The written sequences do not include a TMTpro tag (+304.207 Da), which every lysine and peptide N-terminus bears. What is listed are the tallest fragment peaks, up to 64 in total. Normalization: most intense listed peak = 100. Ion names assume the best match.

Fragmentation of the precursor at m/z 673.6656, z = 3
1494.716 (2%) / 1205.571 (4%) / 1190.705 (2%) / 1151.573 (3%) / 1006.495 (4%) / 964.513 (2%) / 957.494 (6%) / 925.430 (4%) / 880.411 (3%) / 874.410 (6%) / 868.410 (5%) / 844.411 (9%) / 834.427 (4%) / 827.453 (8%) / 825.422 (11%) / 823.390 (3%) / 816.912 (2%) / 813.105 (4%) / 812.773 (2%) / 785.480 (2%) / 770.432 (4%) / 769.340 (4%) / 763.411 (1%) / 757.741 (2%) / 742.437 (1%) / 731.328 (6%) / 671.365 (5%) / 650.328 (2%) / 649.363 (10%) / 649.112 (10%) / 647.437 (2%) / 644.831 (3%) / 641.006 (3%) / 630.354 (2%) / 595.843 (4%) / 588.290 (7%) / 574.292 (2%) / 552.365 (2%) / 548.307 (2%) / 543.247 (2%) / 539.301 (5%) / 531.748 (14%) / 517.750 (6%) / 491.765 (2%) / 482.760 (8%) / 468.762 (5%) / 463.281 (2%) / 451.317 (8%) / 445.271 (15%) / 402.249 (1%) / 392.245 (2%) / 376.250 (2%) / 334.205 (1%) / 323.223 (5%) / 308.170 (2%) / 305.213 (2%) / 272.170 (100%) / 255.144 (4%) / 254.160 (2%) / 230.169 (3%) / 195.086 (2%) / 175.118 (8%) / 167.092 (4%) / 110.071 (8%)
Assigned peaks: y1 +R at 175.12, y2 +P at 272.17, y6 at 731.33, y7 +L at 844.41, y8 +L at 957.49, y10 +GH at 1151.57, b1 +A at 376.25, b2 +S[Phospho] at 543.25, b4 +PE at 769.34, b5 +V at 868.41, b6 +G at 925.43, b7^2 +H at 531.75, b8^2 +L at 588.29, b9^2 +L at 644.83, b13^2 at 874.41, y2-H2O at 254.16, y2-NH3 at 255.14, b2-H3PO4 at 445.27, b4-H3PO4 at 671.37, b5-H3PO4 at 770.43, b6-H3PO4 at 827.45, b7-H3PO4 at 964.51, b7-H3PO4^2 at 482.76, b8-H3PO4^2 at 539.30, b9-H3PO4^2 at 595.84, b13-H3PO4^2 at 825.42, p-H3PO4^3 at 641.01, GH-CO internal at 167.09, GH internal at 195.09, GHL internal at 308.17, H immonium at 110.07, whole tag at 305.21
Best candidate: AS[Phospho]PEVGHLLSQEDPR 98%
PTMs: phosphorylation on S2
Chemical formula: C77[13C]7H137N22[15N]2O31P
Mass error: -2.2 ppm
Share of listed intensity explained: 72%
Cleavages seen: 10 of 14
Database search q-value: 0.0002

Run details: The peptides come from proteins digested with trypsin. The fragments were produced by HCD.